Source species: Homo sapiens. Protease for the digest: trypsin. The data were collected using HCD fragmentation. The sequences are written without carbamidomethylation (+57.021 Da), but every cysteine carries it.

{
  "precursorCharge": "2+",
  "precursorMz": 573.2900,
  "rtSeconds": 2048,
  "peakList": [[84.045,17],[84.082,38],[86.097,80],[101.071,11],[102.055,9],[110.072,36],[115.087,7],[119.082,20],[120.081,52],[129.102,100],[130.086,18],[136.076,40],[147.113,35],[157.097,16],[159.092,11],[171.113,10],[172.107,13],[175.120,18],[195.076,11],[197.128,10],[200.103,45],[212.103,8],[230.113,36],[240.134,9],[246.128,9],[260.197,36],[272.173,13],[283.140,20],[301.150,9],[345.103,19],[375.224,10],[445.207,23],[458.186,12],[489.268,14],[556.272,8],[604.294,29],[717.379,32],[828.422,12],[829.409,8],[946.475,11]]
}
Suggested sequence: (carb)-GVTQIDNDLK
How sure: strong, 90%
Mods: carbamylation on the N-terminus; Molecular formula: C47H80N14O19; Theoretical neutral mass: 1144.5724 Da; Matched intensity: 59%; Cleavages seen: 8 of 9; Precursor neutral mass: 1144.565 Da; Order not shown by the fragments: G1-V2
Labelled peaks:
129.102	y1-H2O
86.097	L/I immonium
200.103	b2
84.082	K-NH3 immonium
260.197	y2
147.113	y1
717.379	y6
604.294	y5
283.140	b3-H2O
345.103	internal DND
130.086	y1-NH3
84.045	Q-NH3 immonium
489.268	y4
172.107	a2
458.186	internal IDND
101.071	Q immonium
375.224	y3
301.150	b3